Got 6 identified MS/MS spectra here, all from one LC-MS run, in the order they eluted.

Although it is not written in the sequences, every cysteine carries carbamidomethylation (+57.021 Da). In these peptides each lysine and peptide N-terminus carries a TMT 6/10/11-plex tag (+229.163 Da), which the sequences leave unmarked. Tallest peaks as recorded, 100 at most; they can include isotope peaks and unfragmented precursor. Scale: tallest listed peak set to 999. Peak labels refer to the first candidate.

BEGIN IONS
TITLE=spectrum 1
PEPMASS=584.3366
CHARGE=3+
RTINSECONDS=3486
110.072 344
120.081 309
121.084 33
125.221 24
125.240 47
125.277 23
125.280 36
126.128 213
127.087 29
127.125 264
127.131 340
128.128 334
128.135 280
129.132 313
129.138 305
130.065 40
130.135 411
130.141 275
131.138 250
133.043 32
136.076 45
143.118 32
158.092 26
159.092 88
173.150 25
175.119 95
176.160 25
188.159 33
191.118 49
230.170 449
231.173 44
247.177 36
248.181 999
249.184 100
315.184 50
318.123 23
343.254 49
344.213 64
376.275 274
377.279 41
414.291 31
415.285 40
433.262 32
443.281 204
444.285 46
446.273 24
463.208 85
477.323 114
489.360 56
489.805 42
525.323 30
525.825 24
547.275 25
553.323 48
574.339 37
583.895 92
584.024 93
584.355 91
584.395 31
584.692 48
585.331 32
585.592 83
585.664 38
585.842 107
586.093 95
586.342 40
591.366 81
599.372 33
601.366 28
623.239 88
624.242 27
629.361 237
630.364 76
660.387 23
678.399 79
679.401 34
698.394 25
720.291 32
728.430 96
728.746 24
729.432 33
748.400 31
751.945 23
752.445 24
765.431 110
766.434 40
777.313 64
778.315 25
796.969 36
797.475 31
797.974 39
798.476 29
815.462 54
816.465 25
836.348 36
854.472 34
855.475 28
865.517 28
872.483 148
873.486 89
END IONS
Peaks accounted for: y1 at 376.275 | y2 at 477.323 | y3 at 591.366 | y4 at 678.399 | y5 at 765.431 | b1 at 344.213 | b2 at 443.281 | b3 at 629.361 | b4 at 728.430 | b5 at 815.462 | b6 at 872.483 | y3-NH3 at 574.339 | y4-H2O at 660.387 | y5-NH3 at 748.400 | b6-H2O at 854.472 | a2 at 415.285 | a3 at 601.366 | Imm-W at 159.092 | cleaved tag at 230.170 | reporter ion at 126.128 | reporter ion at 127.125 | reporter ion at 127.131 | reporter ion at 128.128 | reporter ion at 128.135 | reporter ion at 129.132 | reporter ion at 129.138 | reporter ion at 130.135 | reporter ion at 130.141 | reporter ion at 131.138 | cleaved tag+i at 231.173 | y1+i at 377.279 | b2+i at 444.285 | b3+i at 630.364 | y4+i at 679.401 | b4+i at 729.432 | y5+i at 766.434 | b5+i at 816.465 | b6-H2O+i at 855.475 | b6+i at 873.486
Candidates:
1. NVWVSGLSSNTK selected as M+1: 0.99
Calculated mass: 1748.9827 Da
Measured neutral mass: 1749.988 Da (M+1 peak)

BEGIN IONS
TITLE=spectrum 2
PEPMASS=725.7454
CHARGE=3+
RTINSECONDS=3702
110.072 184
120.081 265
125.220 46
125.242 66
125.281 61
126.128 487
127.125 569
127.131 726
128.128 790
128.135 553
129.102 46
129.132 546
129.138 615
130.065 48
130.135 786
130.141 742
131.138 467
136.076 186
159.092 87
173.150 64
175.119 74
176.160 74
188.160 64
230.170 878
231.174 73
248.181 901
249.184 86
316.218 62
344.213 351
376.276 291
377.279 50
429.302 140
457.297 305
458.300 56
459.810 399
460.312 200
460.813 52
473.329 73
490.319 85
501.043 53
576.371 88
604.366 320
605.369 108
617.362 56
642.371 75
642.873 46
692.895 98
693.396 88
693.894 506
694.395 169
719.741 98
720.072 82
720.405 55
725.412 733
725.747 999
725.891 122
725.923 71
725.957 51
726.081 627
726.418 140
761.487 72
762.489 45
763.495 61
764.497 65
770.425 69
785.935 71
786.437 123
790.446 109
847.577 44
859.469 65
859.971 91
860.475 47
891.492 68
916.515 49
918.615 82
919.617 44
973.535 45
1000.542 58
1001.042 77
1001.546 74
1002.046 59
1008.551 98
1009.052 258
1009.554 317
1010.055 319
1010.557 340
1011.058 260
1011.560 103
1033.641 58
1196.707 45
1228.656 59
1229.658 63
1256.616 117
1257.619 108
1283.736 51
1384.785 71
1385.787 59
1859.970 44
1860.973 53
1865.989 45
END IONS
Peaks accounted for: y1 at 376.276 | y3 at 847.577 | y4 at 918.615 | y4(2+) at 459.810 | y5 at 1033.641 | y6 at 1196.707 | y7 at 1283.736 | y7(2+) at 642.371 | y8 at 1384.785 | y8(2+) at 692.895 | y9(2+) at 785.935 | y10(2+) at 859.469 | b1 at 344.213 | b2 at 457.297 | b3 at 604.366 | b4 at 790.446 | b5 at 891.492 | b8 at 1256.616 | a1 at 316.218 | a2 at 429.302 | a3 at 576.371 | parent-NH3(3+) at 719.741 | parent(3+) at 725.412 | Imm-F at 120.081 | Imm-Y at 136.076 | Imm-W at 159.092 | cleaved tag at 230.170 | reporter ion at 126.128 | reporter ion at 127.125 | reporter ion at 127.131 | reporter ion at 128.128 | reporter ion at 128.135 | reporter ion at 129.132 | reporter ion at 129.138 | reporter ion at 130.135 | reporter ion at 130.141 | reporter ion at 131.138 | cleaved tag+i at 231.174 | y1+i at 377.279 | b2+i at 458.300 | y4(2+)+i at 460.312 | y4(2+)+2i at 460.813 | b3+i at 605.369 | y7(2+)+i at 642.873 | y8(2+)+i at 693.396 | parent-NH3(3+)+i at 720.072 | parent-NH3(3+)+2i at 720.405 | parent(3+)+i at 725.747 | y9(2+)+i at 786.437 | y10(2+)+i at 859.971 | y10(2+)+2i at 860.475 | y4+i at 919.617 | b8+i at 1257.619 | y8+i at 1385.787
Candidates:
1. NLFWTSYDANKK selected as M+1: 0.99
Calculated mass: 2173.2140 Da
Measured neutral mass: 2174.214 Da (M+1 peak)

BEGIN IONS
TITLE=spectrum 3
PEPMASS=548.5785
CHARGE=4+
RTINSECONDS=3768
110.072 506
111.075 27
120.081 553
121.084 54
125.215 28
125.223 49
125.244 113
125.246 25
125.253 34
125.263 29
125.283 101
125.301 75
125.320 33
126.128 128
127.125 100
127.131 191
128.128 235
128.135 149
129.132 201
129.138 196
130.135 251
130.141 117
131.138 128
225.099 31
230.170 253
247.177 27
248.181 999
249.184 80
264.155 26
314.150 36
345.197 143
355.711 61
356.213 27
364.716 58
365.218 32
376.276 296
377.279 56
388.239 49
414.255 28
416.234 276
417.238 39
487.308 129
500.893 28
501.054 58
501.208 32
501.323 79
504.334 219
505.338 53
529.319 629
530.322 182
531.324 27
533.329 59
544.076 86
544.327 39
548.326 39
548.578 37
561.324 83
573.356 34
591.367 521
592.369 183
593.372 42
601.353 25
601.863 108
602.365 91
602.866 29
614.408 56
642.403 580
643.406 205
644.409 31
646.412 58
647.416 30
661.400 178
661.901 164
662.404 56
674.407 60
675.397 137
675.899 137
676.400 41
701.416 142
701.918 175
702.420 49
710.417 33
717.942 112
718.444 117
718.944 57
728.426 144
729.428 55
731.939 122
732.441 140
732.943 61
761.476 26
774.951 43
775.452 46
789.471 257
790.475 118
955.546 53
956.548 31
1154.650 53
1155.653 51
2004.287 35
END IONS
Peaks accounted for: y1 at 376.276 | y2 at 504.334 | y3 at 591.367 | y4 at 728.426 | y4(2+) at 364.716 | b8(2+) at 601.863 | b9(2+) at 675.397 | b10(2+) at 731.939 | y2-NH3 at 487.308 | y3-H2O at 573.356 | y4-H2O at 710.417 | y4-H2O(2+) at 355.711 | parent-NH3(4+) at 544.076 | parent(4+) at 548.326 | Imm-H at 110.072 | Imm-F at 120.081 | cleaved tag at 230.170 | reporter ion at 126.128 | reporter ion at 127.125 | reporter ion at 127.131 | reporter ion at 128.128 | reporter ion at 128.135 | reporter ion at 129.132 | reporter ion at 129.138 | reporter ion at 130.135 | reporter ion at 130.141 | reporter ion at 131.138 | Imm-H+i at 111.075 | Imm-F+i at 121.084 | y4-H2O(2+)+i at 356.213 | y4(2+)+i at 365.218 | y1+i at 377.279 | y2+i at 505.338 | parent-NH3(4+)+i at 544.327 | parent(4+)+i at 548.578 | y3+i at 592.369 | y3+2i at 593.372 | b8(2+)+i at 602.365 | b8(2+)+2i at 602.866 | b9(2+)+i at 675.899 | b9(2+)+2i at 676.400 | y4+i at 729.428 | b10(2+)+i at 732.441 | b10(2+)+2i at 732.943
Candidates:
1. QLM[Oxidation]RTLTLFLHSQK selected as M+1: 0.99
Calculated mass: 2189.2760 Da
Measured neutral mass: 2190.285 Da (M+1 peak)

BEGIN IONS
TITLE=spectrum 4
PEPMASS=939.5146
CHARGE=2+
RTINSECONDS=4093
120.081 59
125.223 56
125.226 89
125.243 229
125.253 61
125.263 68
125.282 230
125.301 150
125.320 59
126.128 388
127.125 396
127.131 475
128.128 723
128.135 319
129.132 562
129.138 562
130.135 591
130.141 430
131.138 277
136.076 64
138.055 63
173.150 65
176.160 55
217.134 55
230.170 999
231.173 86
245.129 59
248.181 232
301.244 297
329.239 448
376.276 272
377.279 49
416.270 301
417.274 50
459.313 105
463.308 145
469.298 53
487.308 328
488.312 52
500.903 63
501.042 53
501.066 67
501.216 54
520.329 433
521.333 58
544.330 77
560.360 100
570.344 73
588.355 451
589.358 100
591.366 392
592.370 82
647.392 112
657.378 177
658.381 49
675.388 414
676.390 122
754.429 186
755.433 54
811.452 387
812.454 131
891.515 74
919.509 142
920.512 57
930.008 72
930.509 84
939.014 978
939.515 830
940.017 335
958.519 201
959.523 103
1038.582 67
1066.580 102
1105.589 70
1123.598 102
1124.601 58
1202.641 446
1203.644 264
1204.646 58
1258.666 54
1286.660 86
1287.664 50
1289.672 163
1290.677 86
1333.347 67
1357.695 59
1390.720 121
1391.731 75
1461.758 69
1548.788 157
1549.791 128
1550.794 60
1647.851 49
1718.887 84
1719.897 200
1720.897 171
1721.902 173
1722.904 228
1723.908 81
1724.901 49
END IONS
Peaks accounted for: y1 at 376.276 | y2 at 463.308 | y3 at 520.329 | y4 at 591.366 | y5 at 754.429 | y6 at 811.452 | y7 at 958.519 | y8 at 1105.589 | y9 at 1202.641 | y10 at 1289.672 | y11 at 1390.720 | y12 at 1461.758 | y13 at 1548.788 | b1 at 329.239 | b2 at 416.270 | b3 at 487.308 | b4 at 588.355 | b5 at 675.388 | b7 at 919.509 | b8 at 1066.580 | b9 at 1123.598 | b10 at 1286.660 | b11 at 1357.695 | b3-H2O at 469.298 | b4-H2O at 570.344 | b5-H2O at 657.378 | a1 at 301.244 | a3 at 459.313 | a4 at 560.360 | a5 at 647.392 | a7 at 891.515 | a8 at 1038.582 | a10 at 1258.666 | parent-H2O(2+) at 930.008 | parent(2+) at 939.014 | int PF-CO at 217.134 | int PF at 245.129 | Imm-F at 120.081 | Imm-Y at 136.076 | cleaved tag at 230.170 | reporter ion at 126.128 | reporter ion at 127.125 | reporter ion at 127.131 | reporter ion at 128.128 | reporter ion at 128.135 | reporter ion at 129.132 | reporter ion at 129.138 | reporter ion at 130.135 | reporter ion at 130.141 | reporter ion at 131.138 | cleaved tag+i at 231.173 | y1+i at 377.279 | b2+i at 417.274 | b3+i at 488.312 | y3+i at 521.333 | b4+i at 589.358 | y4+i at 592.370 | b5-H2O+i at 658.381 | b5+i at 676.390 | y5+i at 755.433 | y6+i at 812.454 | b7+i at 920.512 | parent-H2O(2+)+i at 930.509 | parent(2+)+i at 939.515 | parent(2+)+2i at 940.017 | y7+i at 959.523 | b9+i at 1124.601 | y9+i at 1203.644 | y9+2i at 1204.646 | b10+i at 1287.664 | y10+i at 1290.677 | y11+i at 1391.731 | y13+i at 1549.791 | y13+2i at 1550.794
Candidates:
1. VSATSPFFGYAGSK selected as M+1: 0.99
Calculated mass: 1876.0136 Da
Measured neutral mass: 1877.015 Da (M+1 peak)

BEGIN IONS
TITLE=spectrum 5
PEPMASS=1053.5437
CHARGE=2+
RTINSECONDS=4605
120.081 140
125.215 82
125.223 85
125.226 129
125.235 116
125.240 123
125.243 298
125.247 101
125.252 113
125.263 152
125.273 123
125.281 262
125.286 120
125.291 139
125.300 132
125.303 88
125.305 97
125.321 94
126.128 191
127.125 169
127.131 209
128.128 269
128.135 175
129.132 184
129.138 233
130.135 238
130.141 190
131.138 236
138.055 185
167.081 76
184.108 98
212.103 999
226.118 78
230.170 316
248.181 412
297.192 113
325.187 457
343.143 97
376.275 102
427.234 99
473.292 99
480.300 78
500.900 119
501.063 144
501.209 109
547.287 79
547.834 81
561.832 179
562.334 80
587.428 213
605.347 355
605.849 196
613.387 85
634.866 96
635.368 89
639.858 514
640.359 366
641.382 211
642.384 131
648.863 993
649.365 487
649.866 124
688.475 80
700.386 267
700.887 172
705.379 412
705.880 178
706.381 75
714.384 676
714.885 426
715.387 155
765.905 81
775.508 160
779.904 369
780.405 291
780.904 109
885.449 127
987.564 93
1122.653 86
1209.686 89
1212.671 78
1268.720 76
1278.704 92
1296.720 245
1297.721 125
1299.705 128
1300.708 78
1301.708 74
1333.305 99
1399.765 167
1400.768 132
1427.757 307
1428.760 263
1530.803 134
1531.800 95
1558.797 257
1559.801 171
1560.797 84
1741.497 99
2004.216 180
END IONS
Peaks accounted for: y5 at 547.287 | b1 at 587.428 | b2 at 688.475 | b3 at 775.508 | b6 at 1122.653 | b7 at 1209.686 | b7(2+) at 605.347 | b8 at 1296.720 | b8(2+) at 648.863 | b9 at 1427.757 | b9(2+) at 714.384 | b10 at 1558.797 | b10(2+) at 779.904 | b12(2+) at 885.449 | b8-H2O at 1278.704 | b8-H2O(2+) at 639.858 | b9-H2O(2+) at 705.379 | a8 at 1268.720 | a9 at 1399.765 | a10 at 1530.803 | int PNI at 325.187 | int MPN at 343.143 | Imm-F at 120.081 | cleaved tag at 230.170 | reporter ion at 126.128 | reporter ion at 127.125 | reporter ion at 127.131 | reporter ion at 128.128 | reporter ion at 128.135 | reporter ion at 129.132 | reporter ion at 129.138 | reporter ion at 130.135 | reporter ion at 130.141 | reporter ion at 131.138 | b7(2+)+i at 605.849 | b8-H2O(2+)+i at 640.359 | b8(2+)+i at 649.365 | b8(2+)+2i at 649.866 | b9-H2O(2+)+i at 705.880 | b9-H2O(2+)+2i at 706.381 | b9(2+)+i at 714.885 | b9(2+)+2i at 715.387 | b10(2+)+i at 780.405 | b10(2+)+2i at 780.904 | b8+i at 1297.721 | a9+i at 1400.768 | b9+i at 1428.760 | a10+i at 1531.800 | b10+i at 1559.801 | b10+2i at 1560.797
Candidates:
1. KTSPSYSSMMPNIFG selected as M+1: 0.99
Calculated mass: 2104.0739 Da
Measured neutral mass: 2105.073 Da (M+1 peak)

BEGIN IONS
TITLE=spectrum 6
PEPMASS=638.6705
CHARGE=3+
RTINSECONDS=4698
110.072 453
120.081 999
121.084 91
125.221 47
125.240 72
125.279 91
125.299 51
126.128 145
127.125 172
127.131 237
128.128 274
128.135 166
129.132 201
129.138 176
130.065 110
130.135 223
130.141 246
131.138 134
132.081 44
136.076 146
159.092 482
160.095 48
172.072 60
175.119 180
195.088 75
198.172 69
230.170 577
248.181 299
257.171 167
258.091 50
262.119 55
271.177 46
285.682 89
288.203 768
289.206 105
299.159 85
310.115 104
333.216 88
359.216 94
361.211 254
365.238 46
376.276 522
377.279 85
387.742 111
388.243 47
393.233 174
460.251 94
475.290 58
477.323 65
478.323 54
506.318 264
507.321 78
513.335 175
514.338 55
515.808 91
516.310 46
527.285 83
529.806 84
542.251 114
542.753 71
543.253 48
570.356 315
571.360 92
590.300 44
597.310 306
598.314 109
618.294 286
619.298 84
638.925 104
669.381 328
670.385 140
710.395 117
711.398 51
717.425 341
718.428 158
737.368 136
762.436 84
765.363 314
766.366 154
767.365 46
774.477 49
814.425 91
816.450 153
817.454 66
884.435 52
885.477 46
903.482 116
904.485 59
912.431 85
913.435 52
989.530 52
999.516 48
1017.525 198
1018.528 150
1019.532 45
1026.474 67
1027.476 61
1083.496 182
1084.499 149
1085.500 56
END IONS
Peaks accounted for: y1 at 376.276 | y2 at 513.335 | y2(2+) at 257.171 | y3 at 570.356 | y3(2+) at 285.682 | y4 at 717.425 | y4(2+) at 359.216 | b1 at 361.211 | b3 at 618.294 | b4 at 765.363 | b5 at 912.431 | b6 at 1026.474 | b7 at 1083.496 | a1 at 333.216 | a3 at 590.300 | a4 at 737.368 | a5 at 884.435 | Imm-H at 110.072 | Imm-F at 120.081 | cleaved tag at 230.170 | reporter ion at 126.128 | reporter ion at 127.125 | reporter ion at 127.131 | reporter ion at 128.128 | reporter ion at 128.135 | reporter ion at 129.132 | reporter ion at 129.138 | reporter ion at 130.135 | reporter ion at 130.141 | reporter ion at 131.138 | Imm-F+i at 121.084 | y1+i at 377.279 | y2+i at 514.338 | y3+i at 571.360 | b3+i at 619.298 | y4+i at 718.428 | b4+i at 766.366 | b4+2i at 767.365 | b5+i at 913.435 | b6+i at 1027.476 | b7+i at 1084.499 | b7+2i at 1085.500
Candidates:
1. MPCFFNGIFGHK selected as M+1: 0.99
Calculated mass: 1911.9894 Da
Measured neutral mass: 1912.990 Da (M+1 peak)

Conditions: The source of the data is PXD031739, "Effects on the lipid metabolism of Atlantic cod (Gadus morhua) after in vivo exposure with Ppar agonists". Sampled organism(s): Gadus morhua. Juvenile male Atlantic cod were injected with the Ppar agonists WY-14,643 or GW501516 at low and high dose, or with solvent control. Liver proteomics with TMT 10-plex labelling was used to study effects on lipid metabolism. Sample conditions: material: liver. Protease: trypsin. The instrument in this experiment was Q Exactive; ions were fragmented by HCD.